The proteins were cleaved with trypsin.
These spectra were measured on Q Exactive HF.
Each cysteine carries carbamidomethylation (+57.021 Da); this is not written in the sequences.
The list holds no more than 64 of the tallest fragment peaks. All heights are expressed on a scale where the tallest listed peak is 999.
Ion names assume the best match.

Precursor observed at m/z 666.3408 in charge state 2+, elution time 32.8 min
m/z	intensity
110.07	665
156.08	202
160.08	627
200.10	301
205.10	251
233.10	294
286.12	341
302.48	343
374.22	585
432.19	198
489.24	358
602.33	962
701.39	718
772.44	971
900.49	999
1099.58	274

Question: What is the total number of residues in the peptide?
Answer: 12 residues.

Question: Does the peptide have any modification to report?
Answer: Modifications to report: none.

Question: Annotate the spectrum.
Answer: 200.10 -> internal-AQ, 205.10 -> a2, 233.10 -> b2, 286.12 -> b3-H2O, 374.22 -> y3, 432.19 -> b4, 489.24 -> y4, 602.33 -> y5, 701.39 -> y6, 772.44 -> y7, 900.49 -> y8, 1099.58 -> y10

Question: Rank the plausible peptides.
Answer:
- MTAQQAVIDQAR	0.99

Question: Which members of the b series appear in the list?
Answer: b2 and b4.

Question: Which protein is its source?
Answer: DUF4407 domain-containing protein (PWF71_15325, A0AAJ5VAG6, Microbacterium maritypicum), residues 285 to 296; it is shared, with other genes numbering 3.